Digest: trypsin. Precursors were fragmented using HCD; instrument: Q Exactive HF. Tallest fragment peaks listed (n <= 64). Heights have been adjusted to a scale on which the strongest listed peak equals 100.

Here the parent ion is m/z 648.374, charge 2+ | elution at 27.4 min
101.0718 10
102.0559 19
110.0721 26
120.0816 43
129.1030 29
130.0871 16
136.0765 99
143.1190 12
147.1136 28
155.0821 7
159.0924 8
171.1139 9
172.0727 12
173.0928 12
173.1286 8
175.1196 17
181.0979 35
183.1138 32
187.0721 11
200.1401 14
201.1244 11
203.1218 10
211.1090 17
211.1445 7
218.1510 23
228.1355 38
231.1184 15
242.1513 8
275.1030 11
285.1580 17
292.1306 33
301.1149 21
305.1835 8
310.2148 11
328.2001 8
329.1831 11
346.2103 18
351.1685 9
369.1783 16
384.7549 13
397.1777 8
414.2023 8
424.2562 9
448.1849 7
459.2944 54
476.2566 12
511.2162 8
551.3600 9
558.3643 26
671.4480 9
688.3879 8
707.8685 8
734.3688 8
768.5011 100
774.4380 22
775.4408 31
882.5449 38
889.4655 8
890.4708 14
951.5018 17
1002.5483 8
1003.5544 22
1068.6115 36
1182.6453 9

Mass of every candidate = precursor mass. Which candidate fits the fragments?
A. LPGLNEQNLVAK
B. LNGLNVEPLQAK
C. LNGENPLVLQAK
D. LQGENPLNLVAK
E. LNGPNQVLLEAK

LNGENPLVLQAK, listed as C. Series b and y, matched ions: 4 for A, 8 for B, 14 for C, 4 for D and 6 for E.

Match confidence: firm, 99%
Ions assigned:
101.0718,immonium Q
102.0559,immonium E
129.1030,y1-H2O
130.0871,y1-NH3
147.1136,y1
172.0727,NG internal
187.0721,GE internal
200.1401,a2
201.1244,y2-NH3
211.1090,b2-NH3
211.1445,PL internal
218.1510,y2
228.1355,b2
242.1513,LQ internal
285.1580,b3
301.1149,NGE internal
310.2148,PLV internal
328.2001,y3-H2O
329.1831,y3-NH3
346.2103,y3
384.7549,y7^2+
397.1777,b4-NH3
414.2023,b4
424.2562,NPLV internal
459.2944,y4
511.2162,b5-NH3
551.3600,PLVLQ internal
558.3643,y5
671.4480,y6
768.5011,y7
882.5449,y8
1068.6115,y10
1182.6453,y11